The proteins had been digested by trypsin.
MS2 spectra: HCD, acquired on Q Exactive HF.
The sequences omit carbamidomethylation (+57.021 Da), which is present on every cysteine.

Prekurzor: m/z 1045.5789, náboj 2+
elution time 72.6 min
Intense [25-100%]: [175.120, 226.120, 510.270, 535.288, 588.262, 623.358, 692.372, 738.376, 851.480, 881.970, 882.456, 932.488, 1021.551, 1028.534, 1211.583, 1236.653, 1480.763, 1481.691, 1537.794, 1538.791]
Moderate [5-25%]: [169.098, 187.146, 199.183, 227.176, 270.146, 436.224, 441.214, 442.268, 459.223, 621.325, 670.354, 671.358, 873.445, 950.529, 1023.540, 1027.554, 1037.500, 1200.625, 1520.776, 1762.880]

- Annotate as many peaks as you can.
  175.12 [y1]; 199.18 [a2]; 226.12 [int PQ]; 227.18 [b2]; 510.27 [y4]; 623.36 [y5]; 692.37 [y12(2+)]; 738.38 [y6]; 873.45 [y16-NH3(2+)]; 881.97 [y16(2+)]; 932.49 [y17(2+)]; 950.53 [y8]; 1021.55 [y9]; 1236.65 [y11]; 1480.76 [y13]; 1520.78 [y14-NH3]; 1537.79 [y14]; 1538.79 [y14 M+1]; 1762.88 [y16]

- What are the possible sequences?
  LLTPQGPFSQAVLDIFTSR (confident)

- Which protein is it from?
  Cytosolic phospholipase A2 zeta (PLA2G4F, Q68DD2), residues 611 to 629.

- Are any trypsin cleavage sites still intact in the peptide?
  No missed sites.